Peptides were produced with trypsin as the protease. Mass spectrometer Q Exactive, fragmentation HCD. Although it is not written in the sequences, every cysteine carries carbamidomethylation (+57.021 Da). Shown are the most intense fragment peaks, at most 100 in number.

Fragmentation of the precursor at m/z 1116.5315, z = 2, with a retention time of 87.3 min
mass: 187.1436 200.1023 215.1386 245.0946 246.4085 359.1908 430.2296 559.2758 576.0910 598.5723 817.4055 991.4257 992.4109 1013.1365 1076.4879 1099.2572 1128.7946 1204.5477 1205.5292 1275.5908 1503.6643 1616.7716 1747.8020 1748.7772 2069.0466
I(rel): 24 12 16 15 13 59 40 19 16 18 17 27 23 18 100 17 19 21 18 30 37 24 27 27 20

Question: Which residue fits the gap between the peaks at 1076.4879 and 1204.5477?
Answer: It works out to 128.0598, which fits glutamine (Q) (residue mass 128.0586).

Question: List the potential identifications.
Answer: TLAQAMLNNAQPEQYEAPDK
P(correct): 99%

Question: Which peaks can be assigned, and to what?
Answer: 359.1908 = y3 +PDK; 430.2296 = y4 +A; 559.2758 = y5 +E; 1076.4879 = y9; 1204.5477 = y10 +Q; 1275.5908 = y11 +A; 1503.6643 = y13 +NN; 1616.7716 = y14 +L; 1747.8020 = y15 +M; 215.1386 = b2 +TL; 187.1436 = a2; 200.1023 = int. AQ

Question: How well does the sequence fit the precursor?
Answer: The calculated m/z is 1116.5337, so the error is -2.0 ppm.

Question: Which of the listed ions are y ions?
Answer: y3, y4, y5, y9, y10, y11, y13, y14 and y15.

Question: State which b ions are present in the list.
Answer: b2.

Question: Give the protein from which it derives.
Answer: Transportin-1 (Tnpo1, Q8BFY9), residues 627 to 646.